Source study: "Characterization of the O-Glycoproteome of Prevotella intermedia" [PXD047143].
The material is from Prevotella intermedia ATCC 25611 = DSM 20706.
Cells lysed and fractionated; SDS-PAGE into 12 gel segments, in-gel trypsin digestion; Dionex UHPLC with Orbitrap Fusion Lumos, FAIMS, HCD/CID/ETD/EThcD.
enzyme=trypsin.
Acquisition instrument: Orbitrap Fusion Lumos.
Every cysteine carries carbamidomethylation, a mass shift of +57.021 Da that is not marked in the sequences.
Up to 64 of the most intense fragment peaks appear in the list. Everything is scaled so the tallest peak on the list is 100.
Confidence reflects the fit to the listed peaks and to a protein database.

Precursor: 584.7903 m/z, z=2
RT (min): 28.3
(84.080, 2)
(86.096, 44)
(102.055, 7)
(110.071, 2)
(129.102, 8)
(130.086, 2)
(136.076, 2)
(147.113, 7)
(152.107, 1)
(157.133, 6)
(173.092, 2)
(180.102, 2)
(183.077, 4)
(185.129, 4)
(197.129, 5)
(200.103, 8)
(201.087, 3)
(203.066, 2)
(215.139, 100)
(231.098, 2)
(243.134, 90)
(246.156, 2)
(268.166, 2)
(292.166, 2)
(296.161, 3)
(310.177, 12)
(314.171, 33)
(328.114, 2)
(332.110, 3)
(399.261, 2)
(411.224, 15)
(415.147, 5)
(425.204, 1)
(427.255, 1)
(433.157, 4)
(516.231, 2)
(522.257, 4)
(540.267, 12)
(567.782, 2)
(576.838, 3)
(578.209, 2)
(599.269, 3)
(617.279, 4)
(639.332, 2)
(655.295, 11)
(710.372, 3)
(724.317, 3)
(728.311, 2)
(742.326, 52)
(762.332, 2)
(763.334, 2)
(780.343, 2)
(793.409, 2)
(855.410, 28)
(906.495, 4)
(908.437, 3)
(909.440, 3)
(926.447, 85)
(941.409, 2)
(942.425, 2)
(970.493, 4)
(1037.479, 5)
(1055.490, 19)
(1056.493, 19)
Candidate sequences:
- LEALSDETYK (0.99)
Elemental formula: C51H81N11O20
Matched intensity: 90%
Bond coverage: 9 of 9
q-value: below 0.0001
Neutral mass: 1167.566 Da
Fragment matches: 147.113 y1 | 310.177 y2 | 411.224 y3 | 540.267 y4 | 655.295 y5 | 742.326 y6 | 855.410 y7 | 926.447 y8 | 1055.490 y9 | 243.134 b2 | 314.171 b3 | 427.255 b4 | 129.102 y1-18 | 130.086 y1-17 | 292.166 y2-18 | 522.257 y4-18 | 724.317 y6-18 | 908.437 y8-18 | 1037.479 y9-18 | 296.161 b3-18 | 215.139 a2 | 399.261 a4 | 157.133 AL-28 internal | 173.092 EA-28 internal | 183.077 EA-18 internal | 185.129 AL internal | 201.087 EA internal | 203.066 SD internal | 231.098 ET internal | 332.110 SDE internal | 433.157 SDET internal | 84.080 imm K-17 | 86.096 imm L/I | 102.055 imm E | 136.076 imm Y | 909.440 y8-18 13C | 1056.493 y9 13C
Probable second peptide in the scan: AQLM(ox)ATLYDK (2+, m/z 585.30): 200.103 b2 | 425.204 y3 | 639.332 y5 | 710.372 y6 | 970.493 y8